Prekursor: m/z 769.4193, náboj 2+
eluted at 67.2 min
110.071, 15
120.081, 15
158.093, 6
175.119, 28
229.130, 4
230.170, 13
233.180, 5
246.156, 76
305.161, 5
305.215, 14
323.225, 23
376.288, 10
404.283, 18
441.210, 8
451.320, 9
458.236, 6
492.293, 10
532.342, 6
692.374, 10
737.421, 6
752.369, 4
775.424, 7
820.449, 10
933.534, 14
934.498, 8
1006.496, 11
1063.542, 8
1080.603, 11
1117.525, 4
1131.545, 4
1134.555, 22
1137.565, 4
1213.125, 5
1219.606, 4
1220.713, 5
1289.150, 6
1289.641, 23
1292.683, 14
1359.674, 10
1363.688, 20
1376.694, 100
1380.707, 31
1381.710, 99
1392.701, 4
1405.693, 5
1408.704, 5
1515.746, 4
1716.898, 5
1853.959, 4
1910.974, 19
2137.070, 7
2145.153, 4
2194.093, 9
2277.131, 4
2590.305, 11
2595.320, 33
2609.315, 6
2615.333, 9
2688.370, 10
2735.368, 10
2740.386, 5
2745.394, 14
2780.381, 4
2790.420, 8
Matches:
* [+304.2071]-VQGSSGLFPDAR - secure, 99%
Formula: C61[13C]7H109N17[15N]2O21 | Monoisotopic mass: 1536.8221 Da | Matched intensity: 31%
Labelled peaks:
175.119: y1
246.156: y2
458.236: y4
1006.496: y10
1134.555: y11
404.283: b1
532.342: b2
820.449: b6
933.534: b7
1080.603: b8
1292.683: b10
158.093: y1-NH3
229.130: y2-NH3
441.210: y4-NH3
1117.525: y11-NH3
376.288: a1
120.081: immonium F
305.215: intact tag

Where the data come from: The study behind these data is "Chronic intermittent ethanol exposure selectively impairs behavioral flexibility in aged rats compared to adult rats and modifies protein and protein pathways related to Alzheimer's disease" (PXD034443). The origin of the sample is Rattus norvegicus. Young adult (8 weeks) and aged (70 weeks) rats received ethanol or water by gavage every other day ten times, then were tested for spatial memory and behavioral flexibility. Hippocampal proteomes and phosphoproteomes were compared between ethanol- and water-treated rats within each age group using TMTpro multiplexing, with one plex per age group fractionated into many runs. Recorded for this sample: material: hippocampus; time: young adult (8 weeks old at start); tmt mix: ethanol gavage and water gavage rats; fraction: 3. Proteolytic enzyme: trypsin. The measurements were made on Q Exactive HF.